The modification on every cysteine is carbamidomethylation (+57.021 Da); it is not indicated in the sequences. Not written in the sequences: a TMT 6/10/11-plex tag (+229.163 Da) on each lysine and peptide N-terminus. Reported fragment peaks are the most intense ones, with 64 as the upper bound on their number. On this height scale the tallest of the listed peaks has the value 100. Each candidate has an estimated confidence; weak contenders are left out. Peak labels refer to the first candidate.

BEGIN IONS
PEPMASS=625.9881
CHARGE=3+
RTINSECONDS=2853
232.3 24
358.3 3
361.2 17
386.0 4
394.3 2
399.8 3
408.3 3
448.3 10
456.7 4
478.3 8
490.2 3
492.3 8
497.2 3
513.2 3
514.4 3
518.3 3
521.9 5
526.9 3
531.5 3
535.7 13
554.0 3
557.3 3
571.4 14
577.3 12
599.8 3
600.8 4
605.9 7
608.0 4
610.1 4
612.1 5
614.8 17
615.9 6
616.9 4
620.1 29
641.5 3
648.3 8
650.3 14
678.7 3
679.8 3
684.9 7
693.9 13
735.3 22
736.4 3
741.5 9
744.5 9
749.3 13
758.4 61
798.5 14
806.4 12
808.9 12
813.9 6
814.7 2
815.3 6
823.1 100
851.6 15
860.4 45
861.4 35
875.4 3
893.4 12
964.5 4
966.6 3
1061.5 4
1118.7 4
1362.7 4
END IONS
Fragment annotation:
- 232.3: y2
- 361.2: y3
- 490.2: y4
- 577.3: y5
- 648.3: y6
- 735.3: y7
- 806.4: y8
- 893.4: y9
- 964.5: y10
- 1061.5: y11
- 531.5: y11^2
- 1362.7: y14
- 358.3: b1
- 514.4: b2
- 815.3: b5
- 408.3: b5^2
- 492.3: b7^2
- 535.7: b8^2
- 571.4: b9^2
- 614.8: b10^2
- 650.3: b11^2
- 693.9: b12^2
- 823.1: b14^2
- 851.6: b15^2
- 875.4: y9-H2O
- 497.2: b2-NH3
- 741.5: b4-NH3
- 798.5: b5-NH3
- 966.6: b7-NH3
- 526.9: b8-H2O^2
- 605.9: b10-H2O^2
- 684.9: b12-H2O^2
- 749.3: b13-H2O^2
- 813.9: b14-H2O^2
- 758.4: b4 or b13^2
- 620.1: parent-H2O^3
- 736.4: y7+i
Assignment: QRPFGPASASASEEGR (99%)
Molecular formula: C76[13C]4H127N24[15N]O27 | Calculated monoisotopic mass: 1874.9438 Da | Precursor error: -0.7 ppm | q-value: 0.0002 | From protein: Trimethylguanosine synthase (PAPYR_1512, A0ABQ8UU17)

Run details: The sample was sourced from Paratrimastix pyriformis. The sample: material: cells; tmt channels: differential centrifugation subcellular fractions (LOPIT). The enzyme used for digestion was trypsin. Spectra were recorded on Orbitrap Fusion using CID fragmentation. The fragment scans are low resolution (about ±0.5 m/z).